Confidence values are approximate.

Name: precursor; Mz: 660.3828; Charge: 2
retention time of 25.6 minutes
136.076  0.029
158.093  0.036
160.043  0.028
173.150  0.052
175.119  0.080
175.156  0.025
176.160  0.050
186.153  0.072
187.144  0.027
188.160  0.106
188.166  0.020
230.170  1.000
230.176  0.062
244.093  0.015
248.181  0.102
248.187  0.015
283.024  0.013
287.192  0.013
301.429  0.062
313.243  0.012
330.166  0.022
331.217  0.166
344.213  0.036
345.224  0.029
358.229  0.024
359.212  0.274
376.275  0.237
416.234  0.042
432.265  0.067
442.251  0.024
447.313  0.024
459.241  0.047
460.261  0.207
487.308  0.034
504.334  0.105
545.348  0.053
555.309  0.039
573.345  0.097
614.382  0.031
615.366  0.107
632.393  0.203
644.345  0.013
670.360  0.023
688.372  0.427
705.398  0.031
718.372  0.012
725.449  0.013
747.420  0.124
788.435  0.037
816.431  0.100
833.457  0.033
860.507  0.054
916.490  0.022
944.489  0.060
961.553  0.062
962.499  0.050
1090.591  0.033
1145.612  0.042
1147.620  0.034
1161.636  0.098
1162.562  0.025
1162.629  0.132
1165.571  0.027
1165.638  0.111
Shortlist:
1. [+229.1629]-ETLDQQK[+229.1629] [near certain]
Molecular formula: C51[13C]8H100N12[15N]2O19; Theoretical neutral mass: 1318.7498 Da; Error: +0.9 ppm; Bond coverage: 6 of 6; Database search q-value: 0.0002; Source protein: Coatomer subunit alpha (Copa, Q8CIE6); Protein positions: 1076-1082; Measured neutral mass: 1318.751 Da; Stretches of unproven order: none
Assignments:
230.170: tag ion
244.093: int(DQ)
330.166: int(TLD)
331.217: a1
359.212: b1
376.275: y1
432.265: a2
442.251: b2-H2O
460.261: b2
487.308: y2-NH3
504.334: y2
545.348: a3
573.345: b3
614.382: y3-H2O
615.366: y3-NH3
632.393: y3
670.360: b4-H2O
688.372: b4
747.420: y4
788.435: a5
816.431: b5
860.507: y5
916.490: a6
944.489: b6
961.553: y6

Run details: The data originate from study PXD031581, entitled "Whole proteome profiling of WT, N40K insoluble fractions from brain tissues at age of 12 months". The biological material was derived from Mus musculus. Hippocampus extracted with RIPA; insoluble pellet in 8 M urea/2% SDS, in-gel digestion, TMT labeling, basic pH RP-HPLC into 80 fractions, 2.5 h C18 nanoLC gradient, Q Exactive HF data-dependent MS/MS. Experimental condition: run type: fraction series; material: hippocampus; time: 12 months of age; extract: RIPA-insoluble fraction (8 M urea, 2% SDS); tmt mix: wild type and N40K transgenic; fraction: 28. Proteolysis was carried out with trypsin. These are HCD spectra acquired on Q Exactive HF.